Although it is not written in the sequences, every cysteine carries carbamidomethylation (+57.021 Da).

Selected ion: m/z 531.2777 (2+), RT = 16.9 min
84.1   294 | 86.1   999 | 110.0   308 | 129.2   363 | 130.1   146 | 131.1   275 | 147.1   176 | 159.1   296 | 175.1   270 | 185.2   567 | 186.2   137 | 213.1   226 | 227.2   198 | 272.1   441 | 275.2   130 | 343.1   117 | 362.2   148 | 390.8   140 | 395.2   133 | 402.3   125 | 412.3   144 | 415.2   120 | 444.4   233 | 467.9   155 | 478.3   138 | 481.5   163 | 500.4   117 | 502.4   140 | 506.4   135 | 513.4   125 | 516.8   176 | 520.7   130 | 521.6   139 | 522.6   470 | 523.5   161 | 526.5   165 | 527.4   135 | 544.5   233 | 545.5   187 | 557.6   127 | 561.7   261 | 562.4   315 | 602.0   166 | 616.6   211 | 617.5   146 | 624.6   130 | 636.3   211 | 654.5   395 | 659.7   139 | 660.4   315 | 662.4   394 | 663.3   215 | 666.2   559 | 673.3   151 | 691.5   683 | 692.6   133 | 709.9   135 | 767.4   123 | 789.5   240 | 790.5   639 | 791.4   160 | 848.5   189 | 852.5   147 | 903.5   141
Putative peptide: SALVEAESQK
Reliability: 99%
Mods: none | Molecular formula: C44H76N12O18 | Precursor error: +0.7 ppm | Explained intensity: 37% | Cleavages seen: 7 of 9 | From protein: PSP protein (TGME49_314740, S8G2M6) | Organism: Toxoplasma gondii | Observed mass: 1060.541 Da | Residues the ladder does not order: S1-A2, A6-E7
Interpreted peaks:
84.1   294 <unassigned> | 86.1   999 <imm L/I> | 110.0   308 <unassigned> | 129.2   363 <y1-H2O> | 130.1   146 <unassigned> | 131.1   275 <a2> | 147.1   176 <y1> | 159.1   296 <b2> | 175.1   270 <unassigned> | 185.2   567 <unassigned> | 186.2   137 <unassigned> | 213.1   226 <unassigned> | 227.2   198 <unassigned> | 272.1   441 <b3> | 275.2   130 <y2> | 343.1   117 <unassigned> | 362.2   148 <y3> | 390.8   140 <unassigned> | 395.2   133 <unassigned> | 402.3   125 <unassigned> | 412.3   144 <unassigned> | 415.2   120 <unassigned> | 444.4   233 <unassigned> | 467.9   155 <unassigned> | 478.3   138 <unassigned> | 481.5   163 <unassigned> | 500.4   117 <b5> | 502.4   140 <unassigned> | 506.4   135 <unassigned> | 513.4   125 <unassigned> | 516.8   176 <unassigned> | 520.7   130 <unassigned> | 521.6   139 <unassigned> | 522.6   470 <parent-H2O²⁺> | 523.5   161 <unassigned> | 526.5   165 <unassigned> | 527.4   135 <unassigned> | 544.5   233 <unassigned> | 545.5   187 <unassigned> | 557.6   127 <unassigned> | 561.7   261 <unassigned> | 562.4   315 <y5> | 602.0   166 <unassigned> | 616.6   211 <unassigned> | 617.5   146 <unassigned> | 624.6   130 <unassigned> | 636.3   211 <unassigned> | 654.5   395 <unassigned> | 659.7   139 <unassigned> | 660.4   315 <unassigned> | 662.4   394 <unassigned> | 663.3   215 <unassigned> | 666.2   559 <unassigned> | 673.3   151 <y6-H2O> | 691.5   683 <y6> | 692.6   133 <y6 iso1> | 709.9   135 <unassigned> | 767.4   123 <unassigned> | 789.5   240 <unassigned> | 790.5   639 <y7> | 791.4   160 <y7 iso1> | 848.5   189 <unassigned> | 852.5   147 <unassigned> | 903.5   141 <y8>

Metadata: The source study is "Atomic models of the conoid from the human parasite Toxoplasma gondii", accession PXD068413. Sample species: Toxoplasma gondii. Digestion enzyme: trypsin. Acquired on Orbitrap Eclipse. Fragment masses are of low resolution, good to about 0.5 m/z.